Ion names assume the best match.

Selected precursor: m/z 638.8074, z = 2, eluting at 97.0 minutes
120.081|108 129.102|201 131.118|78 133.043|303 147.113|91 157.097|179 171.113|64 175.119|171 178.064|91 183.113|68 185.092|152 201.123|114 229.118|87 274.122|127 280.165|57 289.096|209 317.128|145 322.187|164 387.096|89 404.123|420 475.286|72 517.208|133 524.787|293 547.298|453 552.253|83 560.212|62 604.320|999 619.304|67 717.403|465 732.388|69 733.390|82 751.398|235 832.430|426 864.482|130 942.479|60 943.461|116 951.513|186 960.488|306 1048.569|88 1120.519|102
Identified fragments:
- y1+, 175.119
- y2+, 322.187
- y5+, 547.298
- y6+, 604.320
- y7+, 717.403
- y8+, 832.430
- y9+, 960.488
- y10+, 1120.519
- b1+, 157.097
- b2+, 317.128
- b4+, 560.212
- y9-H2O+, 942.479
- y9-NH3+, 943.461
- y10-NH3++, 552.253
- a1+, 129.102
- internal LG, 171.113
- internal DL-CO, 201.123
- internal DL, 229.118
- internal C[Carbamidomethyl]Q, 289.096
- internal C[Carbamidomethyl]QD, 404.123
- internal C[Carbamidomethyl]QDL, 517.208
- F immonium, 120.081
- C(cam) immonium, 133.043
Best match: [Carbamyl]-LC[Carbamidomethyl]QDLGPGAFR
Conf.: 85%
Mods: carbamylation on the N-terminus and carbamidomethylation on C2
Theoretical neutral mass: 1275.6030 Da
Share of listed intensity explained: 73%
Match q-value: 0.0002
From protein: Alpha-2-antiplasmin (SERPINF2, P08697)
Precursor neutral mass: 1275.600 Da
Stretches of unproven order: P7-A9

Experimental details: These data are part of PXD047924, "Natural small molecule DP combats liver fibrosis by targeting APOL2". Organism of origin: Homo sapiens. Proteolysis was carried out with trypsin. Data were collected with HCD fragmentation on Q Exactive.